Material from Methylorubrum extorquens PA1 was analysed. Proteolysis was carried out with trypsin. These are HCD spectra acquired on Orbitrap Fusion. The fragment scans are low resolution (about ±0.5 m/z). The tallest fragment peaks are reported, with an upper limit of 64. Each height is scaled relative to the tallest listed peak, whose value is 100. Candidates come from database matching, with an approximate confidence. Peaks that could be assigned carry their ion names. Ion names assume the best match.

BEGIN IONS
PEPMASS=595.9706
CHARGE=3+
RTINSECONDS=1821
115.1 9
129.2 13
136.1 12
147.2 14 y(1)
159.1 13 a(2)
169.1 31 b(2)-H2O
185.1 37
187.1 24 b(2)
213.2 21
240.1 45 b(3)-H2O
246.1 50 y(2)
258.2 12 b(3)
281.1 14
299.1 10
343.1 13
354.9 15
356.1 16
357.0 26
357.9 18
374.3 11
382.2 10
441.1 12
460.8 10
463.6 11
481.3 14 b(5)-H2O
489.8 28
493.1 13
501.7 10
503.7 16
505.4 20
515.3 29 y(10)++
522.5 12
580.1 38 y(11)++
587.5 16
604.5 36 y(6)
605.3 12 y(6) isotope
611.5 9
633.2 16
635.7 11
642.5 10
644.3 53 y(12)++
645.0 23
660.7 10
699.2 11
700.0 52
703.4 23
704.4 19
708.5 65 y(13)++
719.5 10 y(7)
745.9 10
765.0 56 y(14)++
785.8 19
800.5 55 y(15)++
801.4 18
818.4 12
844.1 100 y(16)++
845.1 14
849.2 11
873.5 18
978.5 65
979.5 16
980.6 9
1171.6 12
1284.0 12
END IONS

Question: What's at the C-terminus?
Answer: It is lysine (K).

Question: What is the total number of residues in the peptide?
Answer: 17 residues long.

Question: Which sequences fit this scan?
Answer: VSALQEEPGRDGTAEVK - confident

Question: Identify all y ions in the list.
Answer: y1, y2, y6, y7, y10, y11, y12, y13, y14, y15 and y16.

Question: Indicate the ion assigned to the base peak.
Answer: m/z 844.1 corresponds to y(16)++, i.e. the last 16 residues (SALQEEPGRDGTAEVK), charge 2+.

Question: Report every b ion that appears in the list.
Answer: b2 and b3.

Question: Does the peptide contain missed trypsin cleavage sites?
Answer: 1: after R10.